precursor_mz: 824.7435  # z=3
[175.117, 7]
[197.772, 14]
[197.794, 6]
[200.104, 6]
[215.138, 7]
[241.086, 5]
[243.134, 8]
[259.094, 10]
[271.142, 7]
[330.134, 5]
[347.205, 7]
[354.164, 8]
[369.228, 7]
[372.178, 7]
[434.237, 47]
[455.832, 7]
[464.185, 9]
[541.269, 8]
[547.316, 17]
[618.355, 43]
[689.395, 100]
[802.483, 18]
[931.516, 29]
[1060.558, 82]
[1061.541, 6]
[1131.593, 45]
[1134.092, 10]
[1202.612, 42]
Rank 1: EELEASAAQAAQAAAEEIAALSTAR, probability 99%
PTMs: none; Precursor error: -2.1 ppm; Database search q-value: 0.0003; From protein: MEI5 protein (SMACR_08410, A0A8S8ZLR3); Residues: 280-304; Protein's organism: Sordaria macrospora; Residues whose order the peaks leave open: E4-A14, T23-A24
Ion assignments:
- 689.40: y_7
- 1060.56: y_10
- 434.24: y_4
- 1131.59: y_11
- 618.36: y_6
- 931.52: y_9
- 802.48: y_8
- 547.32: y_5
- 259.09: b_2
- 354.16: b_3-H2O
- 243.13: EL internal
- 175.12: y_1
- 372.18: b_3
- 215.14: EL-CO internal
- 347.21: y_3
- 200.10: AQ internal
- 241.09: b_2-H2O

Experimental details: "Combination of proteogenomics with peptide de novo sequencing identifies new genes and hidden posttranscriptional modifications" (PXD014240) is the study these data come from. This sample is of Sordaria macrospora origin. Recorded for this sample: strain: R19027 (wild type); genotype: wild type; genome: PRJNA391581; material: mycelium; time: 7 days; medium: BMM liquid medium; method: trypsin digestion, pH 8. The peptides result from digestion with trypsin.